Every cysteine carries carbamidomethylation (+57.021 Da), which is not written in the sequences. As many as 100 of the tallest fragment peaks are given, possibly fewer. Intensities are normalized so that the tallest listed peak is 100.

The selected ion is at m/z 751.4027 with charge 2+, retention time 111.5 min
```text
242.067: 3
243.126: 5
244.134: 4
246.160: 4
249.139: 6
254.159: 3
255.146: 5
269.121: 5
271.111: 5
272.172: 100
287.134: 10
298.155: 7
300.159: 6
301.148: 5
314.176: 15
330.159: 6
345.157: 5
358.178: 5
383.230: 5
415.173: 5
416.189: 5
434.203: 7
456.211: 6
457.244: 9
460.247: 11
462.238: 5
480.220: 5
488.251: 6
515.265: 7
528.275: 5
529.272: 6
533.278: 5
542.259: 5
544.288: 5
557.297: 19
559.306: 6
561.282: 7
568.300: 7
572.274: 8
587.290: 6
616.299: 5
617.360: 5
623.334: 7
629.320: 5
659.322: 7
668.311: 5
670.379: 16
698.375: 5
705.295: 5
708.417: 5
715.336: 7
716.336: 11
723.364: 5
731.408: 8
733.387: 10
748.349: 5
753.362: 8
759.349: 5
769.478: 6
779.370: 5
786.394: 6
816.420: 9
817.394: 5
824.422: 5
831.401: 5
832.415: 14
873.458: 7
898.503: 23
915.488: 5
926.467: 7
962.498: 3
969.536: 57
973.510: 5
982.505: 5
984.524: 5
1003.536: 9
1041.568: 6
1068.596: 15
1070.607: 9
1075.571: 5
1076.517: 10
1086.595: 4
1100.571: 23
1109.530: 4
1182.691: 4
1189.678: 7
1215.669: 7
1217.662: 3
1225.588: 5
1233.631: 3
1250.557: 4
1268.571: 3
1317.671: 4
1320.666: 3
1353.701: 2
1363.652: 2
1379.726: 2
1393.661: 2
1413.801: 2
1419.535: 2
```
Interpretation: ANTFVAEVLGLDPR (99%)
PTMs: none | Formula: C67H108N18O21 | Calculated mass: 1500.7936 Da | Mass error: -1.9 ppm | Intensity explained: 41% | Order not fixed by the main ion series: A1-T3, E7-V8, G10-D12, P13-R14
Peaks accounted for: y2 at 272.172 | y5 at 557.297 | y6 at 670.379 | y8 at 898.503 | y9 at 969.536 | y10 at 1068.596 | y11 at 1215.669 | b3 at 287.134 | b4 at 434.203 | b5 at 533.278 | b8 at 832.415 | y2-H2O at 254.159 | y2-NH3 at 255.146 | b3-H2O at 269.121 | b4-H2O at 416.189 | b5-H2O at 515.265 | b6-NH3 at 587.290 | b7-H2O at 715.336 | b7-NH3 at 716.336 | b10-H2O at 984.524

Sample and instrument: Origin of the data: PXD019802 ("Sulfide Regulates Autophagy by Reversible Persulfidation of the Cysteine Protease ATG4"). The sample was taken from Arabidopsis thaliana. Conditions of this sample: genotype: wild type; material: leaf; treatment: abscisic acid; time: 3 h; medium: soil; extract: persulfidated proteins (tag-switch, streptavidin enrichment). The protein sample was treated with trypsin for digestion. Source instrument: TripleTOF 5600.